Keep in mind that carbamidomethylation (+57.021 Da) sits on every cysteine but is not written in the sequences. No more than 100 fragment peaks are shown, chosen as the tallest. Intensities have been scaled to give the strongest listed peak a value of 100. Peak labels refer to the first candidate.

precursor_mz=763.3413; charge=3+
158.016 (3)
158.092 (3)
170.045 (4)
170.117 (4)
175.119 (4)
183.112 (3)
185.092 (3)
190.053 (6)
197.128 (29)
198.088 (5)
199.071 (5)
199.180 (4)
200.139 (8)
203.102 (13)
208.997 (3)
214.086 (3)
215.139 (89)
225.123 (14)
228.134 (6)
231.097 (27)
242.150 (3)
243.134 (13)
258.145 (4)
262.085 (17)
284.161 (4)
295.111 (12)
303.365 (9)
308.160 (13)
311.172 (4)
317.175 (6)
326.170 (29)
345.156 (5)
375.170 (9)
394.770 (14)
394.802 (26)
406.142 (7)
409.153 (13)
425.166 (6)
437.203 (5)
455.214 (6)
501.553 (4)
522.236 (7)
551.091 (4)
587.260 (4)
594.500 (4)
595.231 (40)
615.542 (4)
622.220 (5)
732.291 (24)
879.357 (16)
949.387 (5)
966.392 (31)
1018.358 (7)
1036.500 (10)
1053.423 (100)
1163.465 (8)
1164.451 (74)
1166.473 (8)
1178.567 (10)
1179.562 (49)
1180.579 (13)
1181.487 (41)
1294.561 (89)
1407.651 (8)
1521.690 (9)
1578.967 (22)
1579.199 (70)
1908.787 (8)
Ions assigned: 595.231 y5; 732.291 y6 +H; 879.357 y7 +F; 966.392 y8 +S; 1053.423 y9 +S; 1181.487 y10 +Q; 1294.561 y11 +I; 1407.651 y12 +L; 1521.690 y13 +N; 243.134 b2 +EI; 200.139 y2-H2O; 258.145 y3-NH3; 1163.465 y10-H2O; 1164.451 y10-NH3; 225.123 b2-H2O; 326.170 b3-H2O; 455.214 b4-H2O; 215.139 a2; 203.102 int TE-CO; 228.134 int NL; 231.097 int TE; 242.150 int IQ; 262.085 int M(+15.99)N; 295.111 int FM(+15.99); 375.170 int M(+15.99)NL; 409.153 int FM(+15.99)N; 522.236 int FM(+15.99)NL
Best hit: EITEFM(+15.99)NLIQSSFHCCGAK - high
Formula: C97H150N26O32S3
Precursor mass error: -2.2 ppm
Explained intensity: 63%
Bonds covered: 10 of 18
Precursor neutral mass: 2287.002 Da

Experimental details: The sample analysed here came from Schistosoma mansoni. The sample: material: esophageal fragment of adult worm; time: adult, 45 days after mouse infection. Enzymatic digestion was performed using trypsin. Analysis was carried out on Q Exactive HF.